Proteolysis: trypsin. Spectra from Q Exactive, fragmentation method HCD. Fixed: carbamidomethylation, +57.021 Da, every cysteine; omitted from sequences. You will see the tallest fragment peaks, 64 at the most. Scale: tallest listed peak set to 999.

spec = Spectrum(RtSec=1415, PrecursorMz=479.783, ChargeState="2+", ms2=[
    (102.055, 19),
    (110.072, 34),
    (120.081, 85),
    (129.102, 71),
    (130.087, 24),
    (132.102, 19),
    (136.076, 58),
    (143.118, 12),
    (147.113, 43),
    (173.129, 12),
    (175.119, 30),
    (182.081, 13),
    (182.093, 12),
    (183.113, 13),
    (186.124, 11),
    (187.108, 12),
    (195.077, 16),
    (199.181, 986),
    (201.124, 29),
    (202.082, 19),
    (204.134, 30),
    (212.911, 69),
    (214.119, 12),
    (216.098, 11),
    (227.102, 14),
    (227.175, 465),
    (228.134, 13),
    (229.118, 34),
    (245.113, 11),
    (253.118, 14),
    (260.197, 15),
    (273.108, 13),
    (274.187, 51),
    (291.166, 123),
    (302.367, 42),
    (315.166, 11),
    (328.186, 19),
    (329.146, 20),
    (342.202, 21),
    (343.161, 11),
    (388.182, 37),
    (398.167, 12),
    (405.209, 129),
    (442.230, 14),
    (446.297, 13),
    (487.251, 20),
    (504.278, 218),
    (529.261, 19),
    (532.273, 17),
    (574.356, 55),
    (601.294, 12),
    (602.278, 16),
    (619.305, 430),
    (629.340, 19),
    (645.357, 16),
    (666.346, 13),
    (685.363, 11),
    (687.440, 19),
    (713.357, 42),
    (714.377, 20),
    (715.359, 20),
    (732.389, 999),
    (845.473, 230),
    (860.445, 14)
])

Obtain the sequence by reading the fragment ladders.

With m/z 479.783 and charge 2+, the precursor has a neutral mass of 957.551 Da.

y ladder (C-terminus first), start = water + proton (19.018):
y1 147.113: +128.095 = K
y2 204.134: +57.021 = G
y3 291.166: +87.032 = S
y4 405.209: +114.043 = N
y5 504.278: +99.069 = V
y6 619.305: +115.027 = D
y7 732.389: +113.084 = L/I
y8 845.473: +113.084 = L/I
Whole peptide (MH+) minus the last y ion: 113.09 = L/I

So the match is ILIDVNSGK, and its mass works out to 957.549 Da. The ladders do not distinguish L from I.

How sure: confident
Peaks accounted for:
* 147.11 = y1
* 204.13 = y2
* 291.17 = y3
* 405.21 = y4
* 504.28 = y5
* 619.31 = y6
* 732.39 = y7
* 845.47 = y8
* 227.18 = b2
* 129.10 = y1-H2O
* 130.09 = y1-NH3
* 186.12 = y2-H2O
* 187.11 = y2-NH3
* 388.18 = y4-NH3
* 487.25 = y5-NH3
* 601.29 = y6-H2O
* 602.28 = y6-NH3
* 714.38 = y7-H2O
* 715.36 = y7-NH3
* 199.18 = a2
* 201.12 = ID-CO internal
* 202.08 = NS internal
* 214.12 = VN internal
* 229.12 = ID internal
* 328.19 = IDV internal
* 329.15 = DVN internal
* 342.20 = LID internal
* 442.23 = IDVN internal